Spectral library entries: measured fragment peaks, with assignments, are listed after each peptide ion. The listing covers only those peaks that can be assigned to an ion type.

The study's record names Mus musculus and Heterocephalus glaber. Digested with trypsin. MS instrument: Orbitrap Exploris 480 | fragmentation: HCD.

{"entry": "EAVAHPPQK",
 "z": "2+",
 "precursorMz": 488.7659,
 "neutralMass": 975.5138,
 "mz": [110.072, 129.103, 130.086, 173.092, 201.087, 372.222, 388.725, 469.276, 479.761, 677.372, 776.433],
 "intensity": [27, 15, 8, 17, 17, 14, 13, 100, 17, 20, 10],
 "label": ["H immonium", "y1-H2O", "y1-NH3", "a2", "b2", "y3", "y7^2", "y4", "precursor-H2O^2", "y6", "y7"]}
Posterior probability: 0.99

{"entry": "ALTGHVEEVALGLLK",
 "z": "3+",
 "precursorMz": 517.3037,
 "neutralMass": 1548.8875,
 "mz": [110.071, 129.102, 130.086, 147.113, 157.134, 185.129, 195.088, 237.135, 242.186, 260.197, 278.124, 284.198, 294.159, 296.135, 355.235, 395.204, 410.205, 430.303, 495.222, 543.387, 579.328, 604.356, 614.424, 632.870, 674.379, 683.393, 708.370, 713.492, 739.934, 819.396, 842.536, 971.577, 1007.524, 1070.641],
 "intensity": [22, 15, 8, 22, 100, 29, 13, 6, 4, 30, 5, 10, 5, 52, 7, 18, 7, 39, 6, 32, 9, 36, 43, 10, 5, 43, 8, 16, 8, 9, 13, 47, 5, 30],
 "label": ["H immonium", "y1-H2O", "y1-NH3", "y1", "a2", "b2", "internal-GH", "internal-HV", "y2-H2O", "y2", "internal-TGH-H2O", "internal-VAL", "internal-GHV", "internal-TGH", "internal-ALGL", "internal-TGHV", "b8-H2O^2", "y4", "internal-HVEE", "y5", "b6", "y11^2", "y6", "y12^2", "y13-H2O^2", "y13^2", "b7", "y7", "y14^2", "b8-H2O", "y8", "y9", "b10", "y10"]}
Posterior probability: 0.99

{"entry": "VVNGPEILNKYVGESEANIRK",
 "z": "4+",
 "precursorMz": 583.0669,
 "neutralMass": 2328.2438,
 "mz": [129.102, 136.076, 147.113, 171.150, 199.144, 284.125, 409.231, 502.263, 502.765, 530.341, 601.382, 654.025, 654.360, 673.029, 697.374, 730.432, 754.406, 810.943, 811.445, 817.452, 867.483, 932.006, 946.498, 980.530, 1003.521, 1102.592, 1265.658],
 "intensity": [29, 71, 17, 100, 24, 22, 14, 12, 13, 11, 28, 15, 23, 16, 11, 16, 20, 23, 30, 30, 19, 12, 10, 10, 78, 23, 16],
 "label": ["y1-H2O", "Y immonium", "y1", "a2", "b2", "internal-GPE", "y7^2", "y9^2", "y9^2 13C", "y4", "y5", "y17^3", "y17^3 13C", "y18^3", "y12^2", "y6", "y13^2", "y14^2", "y14^2 13C", "y7", "y15^2", "y16^2", "y8", "y17^2", "y9", "y10", "y11"]}
Posterior probability: 0.99

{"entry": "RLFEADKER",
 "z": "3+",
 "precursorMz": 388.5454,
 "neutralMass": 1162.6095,
 "mz": [120.081, 270.192, 304.163, 309.667, 417.262, 432.258, 518.311, 546.302, 547.287, 618.325],
 "intensity": [31, 32, 34, 36, 82, 57, 21, 72, 100, 23],
 "label": ["F immonium", "b2", "y2", "y5^2", "b3", "y3", "a4", "b4", "y4", "y5"]}
Posterior probability: 0.99